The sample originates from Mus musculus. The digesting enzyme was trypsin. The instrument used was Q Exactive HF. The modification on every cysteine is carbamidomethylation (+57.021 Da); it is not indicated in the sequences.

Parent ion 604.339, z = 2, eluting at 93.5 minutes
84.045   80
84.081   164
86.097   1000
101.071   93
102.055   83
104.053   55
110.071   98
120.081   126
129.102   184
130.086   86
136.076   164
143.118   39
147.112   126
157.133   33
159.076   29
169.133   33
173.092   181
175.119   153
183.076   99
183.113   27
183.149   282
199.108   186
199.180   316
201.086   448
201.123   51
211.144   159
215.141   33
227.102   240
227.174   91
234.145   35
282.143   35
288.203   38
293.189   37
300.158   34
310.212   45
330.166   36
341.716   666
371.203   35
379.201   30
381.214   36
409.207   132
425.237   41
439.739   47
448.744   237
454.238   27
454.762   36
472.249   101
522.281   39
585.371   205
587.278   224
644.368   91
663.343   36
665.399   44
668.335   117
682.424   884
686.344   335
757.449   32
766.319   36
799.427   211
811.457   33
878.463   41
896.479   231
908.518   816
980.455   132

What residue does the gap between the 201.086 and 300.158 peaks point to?
gap=99.072; residue=valine (V); residue mass=99.068

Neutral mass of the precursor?
The m/z less the proton mass (1.00728), all multiplied by 2, is 1206.663 Da.

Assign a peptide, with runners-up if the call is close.
EAVPEPPLLSR
Chance of being right: 0.98

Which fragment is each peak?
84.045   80 Imm-E-H2O
84.081   164 ?
86.097   1000 Imm-L/I
101.071   93 ?
102.055   83 a1
104.053   55 ?
110.071   98 ?
120.081   126 ?
129.102   184 ?
130.086   86 ?
136.076   164 ?
143.118   39 ?
147.112   126 ?
157.133   33 ?
159.076   29 ?
169.133   33 ?
173.092   181 a2
175.119   153 y1
183.076   99 b2-H2O
183.113   27 int. LS-H2O
183.149   282 int. PL-CO
199.108   186 int. PE-CO
199.180   316 int. LL-CO
201.086   448 b2
201.123   51 int. LS
211.144   159 int. PL
215.141   33 ?
227.102   240 int. PE
227.174   91 int. LL
234.145   35 ?
282.143   35 b3-H2O
288.203   38 ?
293.189   37 y5++
300.158   34 b3
310.212   45 ?
330.166   36 ?
341.716   666 y6++
371.203   35 ?
379.201   30 b4-H2O
381.214   36 ?
409.207   132 ?
425.237   41 ?
439.739   47 ?
448.744   237 ?
454.238   27 ?
454.762   36 y8++
472.249   101 ?
522.281   39 ?
585.371   205 y5
587.278   224 ?
644.368   91 ?
663.343   36 ?
665.399   44 y6-NH3
668.335   117 ?
682.424   884 y6
686.344   335 ?
757.449   32 ?
766.319   36 ?
799.427   211 ?
811.457   33 y7
878.463   41 ?
896.479   231 ?
908.518   816 y8
980.455   132 ?

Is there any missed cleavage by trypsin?
Missed cleavages: none.